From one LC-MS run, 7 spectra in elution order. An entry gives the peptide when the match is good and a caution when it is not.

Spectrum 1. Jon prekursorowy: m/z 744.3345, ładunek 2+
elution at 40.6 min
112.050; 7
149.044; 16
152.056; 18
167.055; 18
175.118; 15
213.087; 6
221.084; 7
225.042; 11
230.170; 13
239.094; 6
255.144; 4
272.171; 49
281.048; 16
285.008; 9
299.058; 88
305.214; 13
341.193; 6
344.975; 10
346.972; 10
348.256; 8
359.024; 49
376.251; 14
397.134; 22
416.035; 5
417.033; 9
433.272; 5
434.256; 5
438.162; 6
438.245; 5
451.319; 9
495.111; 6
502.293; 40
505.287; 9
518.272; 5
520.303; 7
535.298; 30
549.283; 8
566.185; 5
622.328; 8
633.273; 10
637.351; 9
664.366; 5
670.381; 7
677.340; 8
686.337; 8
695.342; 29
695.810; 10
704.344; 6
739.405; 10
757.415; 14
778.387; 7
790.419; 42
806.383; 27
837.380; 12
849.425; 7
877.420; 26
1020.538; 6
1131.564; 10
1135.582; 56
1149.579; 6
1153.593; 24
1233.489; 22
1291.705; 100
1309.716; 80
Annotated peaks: 175.118 [y1 +R], 272.171 [y2 +P], 633.273 [y5 +PPS[+79.9663]], 376.251 [b1 +[+304.2071]-A], 433.272 [b2 +G], 255.144 [y2-NH3], 341.193 [y3-H3PO4], 438.245 [y4-H3PO4], 535.298 [y5-H3PO4], 622.328 [y6-H3PO4], 790.419 [y8-H3PO4], 502.293 [b3-H3PO4], 670.381 [b5-H3PO4], 757.415 [b6-H3PO4], 837.380 [b6-H2O], 348.256 [a1], 695.342 [p-H3PO4(2+)], 305.214 [intact tag]
Sequence: [+304.2071]-AGS[+79.9663]PASPPS[+79.9663]PR
Match confidence: firm, 99%
Other candidates: none found
Theoretical neutral mass: 1486.6543 Da
Bonds covered: 5 of 10

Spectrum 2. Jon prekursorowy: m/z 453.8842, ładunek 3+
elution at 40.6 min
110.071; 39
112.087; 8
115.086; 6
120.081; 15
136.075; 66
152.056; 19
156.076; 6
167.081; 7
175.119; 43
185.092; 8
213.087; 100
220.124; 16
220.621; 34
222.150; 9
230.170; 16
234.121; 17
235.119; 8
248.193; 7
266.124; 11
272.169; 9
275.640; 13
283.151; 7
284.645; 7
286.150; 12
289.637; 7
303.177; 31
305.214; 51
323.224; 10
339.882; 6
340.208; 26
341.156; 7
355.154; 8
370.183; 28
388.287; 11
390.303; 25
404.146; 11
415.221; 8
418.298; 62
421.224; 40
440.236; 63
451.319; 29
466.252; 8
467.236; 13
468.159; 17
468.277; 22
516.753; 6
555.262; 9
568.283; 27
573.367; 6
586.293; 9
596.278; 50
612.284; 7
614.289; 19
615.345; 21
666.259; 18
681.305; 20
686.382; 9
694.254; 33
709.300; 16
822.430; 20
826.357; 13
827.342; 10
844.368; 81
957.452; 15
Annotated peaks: 175.119 [y1 +R], 303.177 [y2 +Q], 440.236 [y3 +H], 220.621 [y3(2+)], 555.262 [y4 +D], 612.284 [y5 +G], 418.298 [b1 +[+304.2071]-L], 286.150 [y2-NH3], 681.305 [y6-H3PO4], 341.156 [y6-H3PO4(2+)], 844.368 [y7-H3PO4], 822.430 [b5-H3PO4], 390.303 [a1], 421.224 [p-H3PO4(3+)], 266.124 [int(HQ)], 110.071 [imm H], 112.087 [imm R-NH3], 136.075 [imm Y], 305.214 [intact tag]
Sequence: [+304.2071]-LYS[+79.9663]GDHQR
Match confidence: firm, 99%
Other candidates: none found
Theoretical neutral mass: 1358.6305 Da
Bonds covered: 6 of 7

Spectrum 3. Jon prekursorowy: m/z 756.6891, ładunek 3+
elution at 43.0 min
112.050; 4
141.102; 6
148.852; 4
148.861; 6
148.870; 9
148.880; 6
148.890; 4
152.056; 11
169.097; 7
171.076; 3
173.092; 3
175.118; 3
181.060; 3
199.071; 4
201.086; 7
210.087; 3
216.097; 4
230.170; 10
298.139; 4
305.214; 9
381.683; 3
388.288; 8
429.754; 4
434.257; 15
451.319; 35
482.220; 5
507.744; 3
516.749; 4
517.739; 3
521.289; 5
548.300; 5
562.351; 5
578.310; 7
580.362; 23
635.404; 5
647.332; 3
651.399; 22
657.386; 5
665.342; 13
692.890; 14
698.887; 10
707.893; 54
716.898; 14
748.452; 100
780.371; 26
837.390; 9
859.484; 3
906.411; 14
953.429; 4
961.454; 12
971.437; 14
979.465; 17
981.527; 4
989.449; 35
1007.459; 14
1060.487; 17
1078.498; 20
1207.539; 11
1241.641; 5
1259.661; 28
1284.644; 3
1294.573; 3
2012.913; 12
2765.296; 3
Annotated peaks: 451.319 [y1 +K[+304.2071]], 580.362 [y2 +E], 651.399 [y3 +A], 748.452 [y4 +P], 434.257 [b1 +[+304.2071]-E], 521.289 [b2 +S], 578.310 [b3 +G], 665.342 [b4 +S], 780.371 [b5 +D], 837.390 [b6 +G], 562.351 [y2-H2O], 859.484 [y5-NH3], 429.754 [y5-H2O(2+)], 647.332 [b4-H2O], 906.411 [b7-H3PO4], 1007.459 [b8-H3PO4], 1078.498 [b9-H3PO4], 1207.539 [b10-H3PO4], 1294.573 [b11-H3PO4], 141.102 [int(PA-CO)], 169.097 [int(PA)], 173.092 [int(TA)], 201.086 [int(AE)], 216.097 [int(SQ)], 298.139 [int(PAE)], 305.214 [intact tag]
Sequence: [+304.2071]-ESGSDGS[+79.9663]TAESQPAEK[+304.2071]
Match confidence: fair, 70%
Other candidates: [+304.2071]-ESGSDGST[+79.9663]AESQPAEK[+304.2071] (speculative, 15%); [+304.2071]-ESGSDGSTAES[+79.9663]QPAEK[+304.2071] (speculative, 10%)
Localization is not certain.

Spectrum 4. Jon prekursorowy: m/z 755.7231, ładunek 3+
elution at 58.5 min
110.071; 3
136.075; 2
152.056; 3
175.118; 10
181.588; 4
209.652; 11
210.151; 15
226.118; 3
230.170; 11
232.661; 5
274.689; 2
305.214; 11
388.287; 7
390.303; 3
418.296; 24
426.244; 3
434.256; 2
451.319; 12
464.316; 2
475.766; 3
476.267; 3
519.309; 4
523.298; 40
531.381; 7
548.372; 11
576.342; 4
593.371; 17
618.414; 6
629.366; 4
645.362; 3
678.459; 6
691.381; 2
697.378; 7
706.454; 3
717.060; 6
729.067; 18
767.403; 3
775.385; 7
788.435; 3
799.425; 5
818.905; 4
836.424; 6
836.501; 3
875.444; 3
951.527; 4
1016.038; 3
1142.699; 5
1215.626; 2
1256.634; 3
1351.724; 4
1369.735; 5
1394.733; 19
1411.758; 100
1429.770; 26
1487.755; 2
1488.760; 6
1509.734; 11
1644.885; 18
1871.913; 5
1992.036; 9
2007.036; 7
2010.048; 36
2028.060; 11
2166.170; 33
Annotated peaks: 175.118 [y1 +R], 426.244 [y4 +PPG], 523.298 [y5 +P], 418.296 [b1 +[+304.2071]-I], 531.381 [b2 +I], 618.414 [b3 +S], 788.435 [b13(2+)], 775.385 [y16-H3PO4(2+)], 818.905 [y17-H3PO4(2+)], 875.444 [y18-H3PO4(2+)], 1644.885 [b14-H3PO4], 390.303 [a1], 305.214 [intact tag]
Sequence: [+304.2071]-IISPGSSTPSSTRS[+79.9663]PPPGR
Match confidence: good, 85%
Other candidates: none found
Theoretical neutral mass: 2264.1487 Da
Bonds covered: 7 of 18

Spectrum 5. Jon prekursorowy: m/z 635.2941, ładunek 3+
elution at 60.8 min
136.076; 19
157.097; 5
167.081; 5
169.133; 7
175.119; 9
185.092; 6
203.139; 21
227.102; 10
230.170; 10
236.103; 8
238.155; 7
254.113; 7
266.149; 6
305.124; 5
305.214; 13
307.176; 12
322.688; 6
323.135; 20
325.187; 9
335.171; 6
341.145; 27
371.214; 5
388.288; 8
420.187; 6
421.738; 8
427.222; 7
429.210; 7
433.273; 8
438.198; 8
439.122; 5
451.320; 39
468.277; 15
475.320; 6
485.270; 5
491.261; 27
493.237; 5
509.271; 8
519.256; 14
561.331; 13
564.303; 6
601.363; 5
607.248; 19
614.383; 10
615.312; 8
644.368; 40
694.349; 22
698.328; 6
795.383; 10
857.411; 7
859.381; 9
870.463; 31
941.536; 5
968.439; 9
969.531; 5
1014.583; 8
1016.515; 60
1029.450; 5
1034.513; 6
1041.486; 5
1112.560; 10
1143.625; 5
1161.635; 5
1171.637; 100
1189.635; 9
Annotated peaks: 451.320 [y1 +K[+304.2071]], 694.349 [y2 +Y[+79.9663]], 857.411 [y3 +Y], 429.210 [y3(2+)], 468.277 [b1 +[+304.2071]-Y], 615.312 [b2 +M[+15.9949]], 859.381 [b4 +ED], 795.383 [b4-CH4SO], 1029.450 [b6-H2O], 136.076 [imm Y], 305.214 [intact tag]
Sequence: [+304.2071]-YM[+15.9949]EDSTYY[+79.9663]K[+304.2071]
Match confidence: good, 95%
Other candidates: none found
Theoretical neutral mass: 1902.8608 Da
Bonds covered: 6 of 8

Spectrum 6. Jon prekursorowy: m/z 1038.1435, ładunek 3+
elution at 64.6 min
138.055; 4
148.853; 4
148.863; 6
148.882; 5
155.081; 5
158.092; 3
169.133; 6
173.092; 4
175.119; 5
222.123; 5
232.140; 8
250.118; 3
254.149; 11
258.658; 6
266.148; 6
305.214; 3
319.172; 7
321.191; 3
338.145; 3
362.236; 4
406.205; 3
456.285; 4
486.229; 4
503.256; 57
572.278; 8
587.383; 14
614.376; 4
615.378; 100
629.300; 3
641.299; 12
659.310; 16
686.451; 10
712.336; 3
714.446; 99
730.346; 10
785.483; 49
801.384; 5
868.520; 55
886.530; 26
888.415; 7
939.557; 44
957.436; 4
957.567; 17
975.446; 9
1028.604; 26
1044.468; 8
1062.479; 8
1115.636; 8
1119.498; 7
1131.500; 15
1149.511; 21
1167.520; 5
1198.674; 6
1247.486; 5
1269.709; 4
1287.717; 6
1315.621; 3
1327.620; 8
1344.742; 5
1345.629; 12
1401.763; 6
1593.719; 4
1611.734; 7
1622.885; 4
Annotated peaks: 175.119 [y1 +R], 232.140 [y2 +G], 319.172 [y3 +S], 406.205 [y4 +S], 503.256 [y5 +P], 1247.486 [y13], 362.236 [b1 +[+304.2071]-G], 615.378 [b4 +GPV], 714.446 [b5 +V], 785.483 [b6 +A], 886.530 [b7 +T], 957.567 [b8 +A], 1028.604 [b9 +A], 1115.636 [b10 +S], 1287.717 [b12 +TA], 1344.742 [b13 +G], 1401.763 [b14 +G], 158.092 [y1-NH3], 486.229 [y5-NH3], 572.278 [y6-H3PO4], 659.310 [y7-H3PO4], 730.346 [y8-H3PO4], 801.384 [y9-H3PO4], 888.415 [y10-H3PO4], 975.446 [y11-H3PO4], 1062.479 [y12-H3PO4], 1149.511 [y13-H3PO4], 1345.629 [y15-H3PO4], 868.520 [b7-H2O], 939.557 [b8-H2O], 1198.674 [b11-H2O], 1269.709 [b12-H2O], 587.383 [a4], 686.451 [a5], 155.081 [int(GP)], 173.092 [int(AT)], 254.149 [int(GPV)], 305.214 [intact tag]
Sequence: [+304.2071]-GGPVVATAASTAGGTS[+79.9663]PVSSSSAASS[+79.9663]PSSGR
Match confidence: good, 90%
Other candidates: [+304.2071]-GGPVVATAASTAGGT[+79.9663]SPVSSSSAASS[+79.9663]PSSGR (speculative, 5%)
Localization is not certain.
Theoretical neutral mass: 3111.4083 Da
Bonds covered: 17 of 30

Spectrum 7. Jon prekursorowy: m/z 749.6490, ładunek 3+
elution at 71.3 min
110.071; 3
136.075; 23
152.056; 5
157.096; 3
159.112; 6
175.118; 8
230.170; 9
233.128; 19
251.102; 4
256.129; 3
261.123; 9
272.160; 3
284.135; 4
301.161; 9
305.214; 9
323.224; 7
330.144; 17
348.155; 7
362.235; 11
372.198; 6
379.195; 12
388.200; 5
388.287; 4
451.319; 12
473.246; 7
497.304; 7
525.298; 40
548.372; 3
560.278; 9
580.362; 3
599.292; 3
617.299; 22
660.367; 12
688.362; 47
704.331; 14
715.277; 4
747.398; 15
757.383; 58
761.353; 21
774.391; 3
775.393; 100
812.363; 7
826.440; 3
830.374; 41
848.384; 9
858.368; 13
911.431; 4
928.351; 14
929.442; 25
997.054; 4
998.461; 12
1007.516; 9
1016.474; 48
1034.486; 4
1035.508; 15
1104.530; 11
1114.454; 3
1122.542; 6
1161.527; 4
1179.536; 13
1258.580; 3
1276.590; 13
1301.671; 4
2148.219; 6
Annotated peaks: 175.118 [y1 +R], 715.277 [y7], 362.235 [b1 +[+304.2071]-G], 525.298 [b2 +Y], 688.362 [b3 +Y], 775.393 [b4 +S], 1035.508 [b6 +PY], 1122.542 [b7 +S], 301.161 [y3-H3PO4], 372.198 [y4-H3PO4], 473.246 [y5-H3PO4], 560.278 [y6-H3PO4], 617.299 [y7-H3PO4], 704.331 [y8-H3PO4], 761.353 [y9-H3PO4], 928.351 [y10-H3PO4], 1114.454 [y12-H3PO4], 757.383 [b4-H2O], 1104.530 [b7-H2O], 497.304 [a2], 660.367 [a3], 747.398 [a4], 1007.516 [a6], 233.128 [int(PY-CO)], 251.102 [int(YS)], 261.123 [int(PY)], 330.144 [int(YSP-H2O)], 348.155 [int(YSP)], 136.075 [imm Y], 305.214 [intact tag]
Sequence: [+304.2071]-GYYSPYSVS[+79.9663]GSGSTAGS[+79.9663]R
Match confidence: good, 90%
Other candidates: [+304.2071]-GYYSPYS[+79.9663]VSGSGSTAGS[+79.9663]R (speculative, 5%)
Localization is not certain.
Theoretical neutral mass: 2245.9255 Da
Bonds covered: 8 of 17

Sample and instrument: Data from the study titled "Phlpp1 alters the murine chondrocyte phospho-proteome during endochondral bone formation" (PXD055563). Sample organism: Mus musculus. Sample details: material: chondrocytes; extract: phosphopeptide enriched (Fe-NTA); fraction: 04. The protease used was trypsin. Spectrometer: Orbitrap Fusion Lumos.